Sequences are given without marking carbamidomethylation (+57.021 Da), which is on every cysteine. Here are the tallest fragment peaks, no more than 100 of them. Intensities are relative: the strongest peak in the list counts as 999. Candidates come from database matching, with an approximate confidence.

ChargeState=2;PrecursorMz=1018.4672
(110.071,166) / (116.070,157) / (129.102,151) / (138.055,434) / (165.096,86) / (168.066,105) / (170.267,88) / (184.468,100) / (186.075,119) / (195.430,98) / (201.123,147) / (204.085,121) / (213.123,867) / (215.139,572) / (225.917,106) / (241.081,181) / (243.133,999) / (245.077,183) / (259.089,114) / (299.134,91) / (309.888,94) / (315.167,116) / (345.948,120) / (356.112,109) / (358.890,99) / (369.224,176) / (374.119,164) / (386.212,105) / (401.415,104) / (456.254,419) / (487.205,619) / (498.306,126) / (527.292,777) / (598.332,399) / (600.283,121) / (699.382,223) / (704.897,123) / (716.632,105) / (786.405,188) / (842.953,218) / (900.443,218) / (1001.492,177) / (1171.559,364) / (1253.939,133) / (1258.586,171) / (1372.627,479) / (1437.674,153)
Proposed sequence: LEEDINSSM[+15.9949]TNSTAASRPP (confidence 99%)
Modified residues: oxidation on M9; Monoisotopic mass: 2034.9164 Da; Intensity explained: 62%; Backbone bonds with an ion: 13 of 18; Protein match: Poly(rC)-binding protein 1 (PCBP1, Q15365); Position in protein: 79-97; Precursor neutral mass: 2034.920 Da; Stretches of unproven order: L1-E2, E3-D4, N6-M9
Fragment assignments: y1 = 116.070, y2 = 213.123, a2 = 215.139, b2 = 243.133, internal ED = 245.077, internal INS = 315.167, y3 = 369.224, internal EED = 374.119, internal AASR = 386.212, y4 = 456.254, b4 = 487.205, y5 = 527.292, y6 = 598.332, b5 = 600.283, y7 = 699.382, y8 = 786.405, y9 = 900.443, y10 = 1001.492, y12-CH4SO = 1171.559

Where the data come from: Organism of origin: Homo sapiens. HLA-DQ was affinity purified with anti-DQ antibody SPV-L3, and peptides were acid eluted and desalted on C18 tips. Analysis used nano-LC on a PepMap C18 15 cm column with a 45 min gradient, Q Exactive data-dependent MS/MS, and MaxQuant label-free quantification. Sample conditions: strain: EBV-transformed B-lymphoblastoid cell line; material: cells; medium: RPMI with 10% fetal calf serum; extract: HLA-DQ bound peptides, anti-DQ affinity purification and acid elution; method: nano-LC C18, Q Exactive data-dependent acquisition, positive mode. Note that fragmentation was by HCD.